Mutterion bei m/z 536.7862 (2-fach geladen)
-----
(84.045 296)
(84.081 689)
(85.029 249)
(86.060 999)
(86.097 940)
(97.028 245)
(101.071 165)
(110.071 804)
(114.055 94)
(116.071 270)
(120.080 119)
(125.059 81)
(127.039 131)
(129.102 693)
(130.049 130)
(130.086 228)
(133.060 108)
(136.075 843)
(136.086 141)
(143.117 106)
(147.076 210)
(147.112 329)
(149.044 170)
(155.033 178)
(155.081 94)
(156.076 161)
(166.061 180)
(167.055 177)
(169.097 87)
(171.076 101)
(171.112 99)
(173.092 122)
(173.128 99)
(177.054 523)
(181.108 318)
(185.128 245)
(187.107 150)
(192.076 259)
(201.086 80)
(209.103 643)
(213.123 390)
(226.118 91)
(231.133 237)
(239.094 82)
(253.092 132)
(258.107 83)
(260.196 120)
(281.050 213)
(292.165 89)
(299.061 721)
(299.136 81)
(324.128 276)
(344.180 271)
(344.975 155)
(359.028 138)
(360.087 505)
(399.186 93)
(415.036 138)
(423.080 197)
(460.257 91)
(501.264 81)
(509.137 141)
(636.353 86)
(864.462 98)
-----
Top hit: AHDLTSSTIK [85%]; alternatively something else [15%]
Elemental formula: C45H77N13O17; Mass error: +1.7 ppm; Intensity explained: 33%; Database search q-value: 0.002; Measured neutral mass: 1071.558 Da; Residues whose order the peaks leave open: T5-T8
Explained peaks:
ion	m/z
imm. K-NH3	84.081
imm. L/I	86.097
imm. H	110.071
y1-H2O	129.102
y1-NH3	130.086
y1	147.112
a2	181.108
b2	209.103
y2	260.196
b3	324.128
y9(2+)	501.264
y6	636.353
y8	864.462

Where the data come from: The sample originates from Aspergillus niger. The study asks whether a single Aspergillus niger colony adapts its molecular responses locally when different parts of it grow on spatially separated carbon substrates (glucose, wheat bran, sugar beet pulp). Colony sections were profiled by transcriptomics, proteomics and metabolomics; this dataset holds a proteomics run. Experimental condition: extract: tryptic peptides. The protease here was trypsin. The experiment used Q Exactive as its mass spectrometer.